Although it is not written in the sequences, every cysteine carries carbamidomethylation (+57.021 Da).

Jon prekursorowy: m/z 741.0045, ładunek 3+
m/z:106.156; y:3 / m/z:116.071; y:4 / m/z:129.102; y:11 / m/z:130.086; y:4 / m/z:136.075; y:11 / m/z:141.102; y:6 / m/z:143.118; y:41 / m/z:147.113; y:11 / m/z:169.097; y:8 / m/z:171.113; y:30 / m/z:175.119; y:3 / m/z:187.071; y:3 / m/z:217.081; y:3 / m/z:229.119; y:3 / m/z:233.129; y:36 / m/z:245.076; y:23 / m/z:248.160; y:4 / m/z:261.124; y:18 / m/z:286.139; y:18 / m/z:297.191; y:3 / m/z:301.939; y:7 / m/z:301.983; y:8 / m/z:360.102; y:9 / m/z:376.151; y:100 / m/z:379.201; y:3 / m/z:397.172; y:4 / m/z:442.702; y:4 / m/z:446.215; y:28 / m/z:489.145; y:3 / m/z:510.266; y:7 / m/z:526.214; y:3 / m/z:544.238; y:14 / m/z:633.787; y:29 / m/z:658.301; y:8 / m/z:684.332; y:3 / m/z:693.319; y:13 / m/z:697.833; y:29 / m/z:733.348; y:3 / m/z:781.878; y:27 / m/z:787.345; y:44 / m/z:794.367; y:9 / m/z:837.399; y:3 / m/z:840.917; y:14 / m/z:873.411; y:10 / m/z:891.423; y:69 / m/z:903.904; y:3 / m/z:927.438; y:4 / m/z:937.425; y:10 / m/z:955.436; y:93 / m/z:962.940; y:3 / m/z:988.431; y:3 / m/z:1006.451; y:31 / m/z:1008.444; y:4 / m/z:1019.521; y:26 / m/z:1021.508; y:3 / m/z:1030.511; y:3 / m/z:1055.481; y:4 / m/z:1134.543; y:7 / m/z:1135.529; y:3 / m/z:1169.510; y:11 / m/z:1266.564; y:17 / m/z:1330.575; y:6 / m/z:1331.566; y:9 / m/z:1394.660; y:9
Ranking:
1. GLDEDEPAPYDPTGQEMTKK | highly likely
PTMs: none | Mass error: +1.1 ppm | Intensity explained: 39% | Bonds covered: 8 of 19 | Observed mass: 2219.992 Da
Assigned peaks: 147.113 = y1 | 1019.521 = y9 | 510.266 = y9^2 | 1134.543 = y10 | 1394.660 = y12 | 697.833 = y12^2 | 733.348 = y13^2 | 781.878 = y14^2 | 171.113 = b2 | 286.139 = b3 | 129.102 = y1-H2O | 130.086 = y1-NH3 | 837.399 = y15-H2O^2 | 397.172 = b4-H2O | 143.118 = a2 | 360.102 = int DED | 376.151 = int PYD | 489.145 = int DEDE | 544.238 = int PAPYD | 136.075 = Y immonium

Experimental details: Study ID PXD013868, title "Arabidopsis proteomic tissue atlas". The sample was obtained from Arabidopsis thaliana. Conditions of this sample: strain: Columbia-0; genotype: wild type. Digest: trypsin. Run on Q Exactive HF, fragmented with HCD.